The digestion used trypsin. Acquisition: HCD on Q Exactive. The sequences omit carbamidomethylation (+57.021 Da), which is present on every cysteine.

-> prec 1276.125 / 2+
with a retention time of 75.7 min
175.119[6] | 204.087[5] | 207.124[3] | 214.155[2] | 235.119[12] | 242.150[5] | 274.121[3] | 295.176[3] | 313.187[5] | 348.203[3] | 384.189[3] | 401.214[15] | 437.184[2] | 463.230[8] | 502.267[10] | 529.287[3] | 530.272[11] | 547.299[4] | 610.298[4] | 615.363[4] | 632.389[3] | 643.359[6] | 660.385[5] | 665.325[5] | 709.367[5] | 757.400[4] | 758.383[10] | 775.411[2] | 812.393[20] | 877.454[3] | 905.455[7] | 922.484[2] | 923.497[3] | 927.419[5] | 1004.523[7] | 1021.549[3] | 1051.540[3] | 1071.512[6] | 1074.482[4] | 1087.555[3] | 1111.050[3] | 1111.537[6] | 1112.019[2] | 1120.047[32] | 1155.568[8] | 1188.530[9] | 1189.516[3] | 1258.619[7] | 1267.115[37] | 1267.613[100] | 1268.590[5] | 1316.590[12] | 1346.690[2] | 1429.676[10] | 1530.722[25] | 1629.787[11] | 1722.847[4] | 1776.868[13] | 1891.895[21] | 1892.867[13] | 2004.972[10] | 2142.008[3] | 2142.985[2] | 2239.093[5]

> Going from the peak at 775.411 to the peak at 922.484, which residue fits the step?
The distance between the peaks is 147.073, which fits the residue mass of phenylalanine (F), 147.068.

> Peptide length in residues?
Residue count: 21.

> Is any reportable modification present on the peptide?
None.

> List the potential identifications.
QLAPHLDFVTLQNFDFYTPER (confidence 90%)

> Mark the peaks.
175.119 y1 +R, 401.214 y3 +PE, 502.267 y4 +T, 665.325 y5 +Y, 812.393 y6 +F, 927.419 y7 +D, 1074.482 y8 +F, 1188.530 y9 +N, 1316.590 y10 +Q, 1429.676 y11 +L, 1530.722 y12 +T, 1629.787 y13 +V, 1776.868 y14 +F, 1891.895 y15 +D, 2004.972 y16 +L, 2142.008 y17 +H, 1071.512 y17++, 2239.093 y18 +P, 1120.047 y18++, 1155.568 y19++ +A, 242.150 b2 +QL, 313.187 b3 +A, 547.299 b5 +PH, 660.385 b6 +L, 775.411 b7 +D, 922.484 b8 +F, 1021.549 b9 +V, 384.189 y3-NH3, 1111.050 y18-H2O++, 1111.537 y18-NH3++, 295.176 b3-H2O, 529.287 b5-H2O, 530.272 b5-NH3, 643.359 b6-NH3, 757.400 b7-H2O, 758.383 b7-NH3, 905.455 b8-NH3, 1004.523 b9-NH3, 1722.847 b15-NH3, 214.155 a2, 632.389 a6, 1267.115 precursor-H2O++, 1267.613 precursor-NH3++, 207.124 internal PH-CO, 235.119 internal PH, 348.203 internal PHL, 463.230 internal PHLD, 610.298 internal PHLDF, 709.367 internal PHLDFV

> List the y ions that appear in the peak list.
y1, y3, y4, y5, y6, y7, y8, y9, y10, y11, y12, y13, y14, y15, y16, y17, y18 and y19.

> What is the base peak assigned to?
Peak m/z 1267.613 -> precursor-NH3++: the whole peptide after loss of ammonia.

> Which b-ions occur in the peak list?
b2, b3, b5, b6, b7, b8 and b9.

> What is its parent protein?
GH18 domain-containing protein (PSYICH_LOCUS14918, A0A9P0D5I4), residues 262 to 282.